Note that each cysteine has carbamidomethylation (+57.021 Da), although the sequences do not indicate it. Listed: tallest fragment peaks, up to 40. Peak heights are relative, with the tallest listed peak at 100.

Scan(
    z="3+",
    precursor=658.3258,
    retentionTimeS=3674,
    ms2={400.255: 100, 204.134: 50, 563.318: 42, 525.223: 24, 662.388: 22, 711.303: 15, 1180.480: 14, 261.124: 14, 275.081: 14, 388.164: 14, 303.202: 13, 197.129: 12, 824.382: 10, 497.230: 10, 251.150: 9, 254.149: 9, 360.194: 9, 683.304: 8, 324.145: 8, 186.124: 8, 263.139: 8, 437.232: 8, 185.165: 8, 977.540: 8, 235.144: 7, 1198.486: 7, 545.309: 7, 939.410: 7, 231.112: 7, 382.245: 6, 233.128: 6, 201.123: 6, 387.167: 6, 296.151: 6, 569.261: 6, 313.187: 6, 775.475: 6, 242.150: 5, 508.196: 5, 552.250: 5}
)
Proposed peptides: {"NCLHWLDDGSLVYPVGK": "99%"}
Modified residues: only the fixed ones
Precursor error: +2.2 ppm
Backbone bonds with an ion: 12 of 16
Residues the ladder does not order: N1-C2, D8-S10, G16-K17
Annotated peaks:
400.255: y4+
204.134: y2+
563.318: y5+
525.223: b4+
662.388: y6+
711.303: b5+
1180.480: b10-H2O+
261.124: internal YP
275.081: b2+
388.164: b3+
303.202: y3+
197.129: internal PV
824.382: b6+
497.230: a4+
251.150: internal LH
254.149: internal PVG
360.194: internal VYP
683.304: a5+
324.145: internal HW
186.124: y2-H2O+
263.139: internal VY
437.232: internal LHW
235.144: internal VY-CO
1198.486: b10+
939.410: b7+
382.245: y4-H2O+
233.128: internal YP-CO
201.123: internal SL
296.151: internal HW-CO
775.475: y7+
508.196: b4-NH3+

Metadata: The biological material was derived from Leishmania mexicana MHOM/GT/2001/U1103. Conditions of this sample: strain: MHOM/GT/2001/U1103 Cas9 T7; material: flagellar skeletons (axonemes) of promastigotes; genotype: parental (Cas9 T7); extract: detergent- and salt-insoluble flagellar skeleton fraction. Protease for the digest: trypsin. MS2 spectra: HCD, acquired on Q Exactive.